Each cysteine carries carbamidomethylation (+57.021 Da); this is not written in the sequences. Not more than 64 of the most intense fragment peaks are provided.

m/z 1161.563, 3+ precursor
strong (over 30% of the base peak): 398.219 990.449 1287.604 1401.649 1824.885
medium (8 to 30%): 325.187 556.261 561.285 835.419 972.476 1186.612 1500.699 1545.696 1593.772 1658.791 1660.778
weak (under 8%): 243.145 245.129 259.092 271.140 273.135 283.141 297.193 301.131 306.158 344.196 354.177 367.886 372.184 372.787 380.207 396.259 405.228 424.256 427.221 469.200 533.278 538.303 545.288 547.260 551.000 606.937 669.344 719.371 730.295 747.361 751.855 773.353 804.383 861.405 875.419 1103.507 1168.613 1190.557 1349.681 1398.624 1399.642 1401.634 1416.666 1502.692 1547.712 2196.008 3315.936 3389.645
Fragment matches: 306.158 [y2]; 405.228 [y3]; 835.419 [y7]; 972.476 [y8]; 1103.507 [y9]; 1190.557 [y10]; 1401.649 [y12]; 1500.699 [y13]; 1824.885 [y16]; 398.219 [b3]; 561.285 [b4]; 747.361 [b5]; 861.405 [b6]; 990.449 [b7]; 1287.604 [b10]; 1416.666 [b11]; 1545.696 [b12]; 773.353 [b12++]; 1658.791 [b13]; 243.145 [b2-H2O]; 380.207 [b3-H2O]; 1398.624 [b11-H2O]; 1399.642 [b11-NH3]; 719.371 [a5]; 259.092 [int(EE)]; 273.135 [int(HY-CO)]; 301.131 [int(HY)]; 325.187 [int(IPN)]; 424.256 [int(PNIV)]; 427.221 [int(EPSI)]; 556.261 [int(PSIEE)]; 669.344 [int(PSIEEI)]
Call: FIHYWNEPSIEEIPNIVNPSMHGMIEVMR [99%]
Modified residues: none
Calculated mass: 3481.6621 Da
Share of listed intensity explained: 80%
Bonds covered: 17 of 28
Source protein: Radical SAM domain protein (NVIE_028400, A0A060HKS1)
Location: 248-276
Species: Nitrososphaera viennensis
Order not shown by the fragments: F1-H3, P8-I10, P14-I16, N18-P19, G23-E26, M28-R29

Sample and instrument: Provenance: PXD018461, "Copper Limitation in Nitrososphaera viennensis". Taxonomy: Nitrososphaera viennensis EN76. Conditions of this sample: strain: EN76; material: cells; treatment: copper limitation (TETA chelator); time: 13 days; extract: TRIzol protein extract. Proteolysis was carried out with trypsin. Mass spectrometer used: Q Exactive Plus. Charge deconvolution was applied to those fragments whose charge was readable.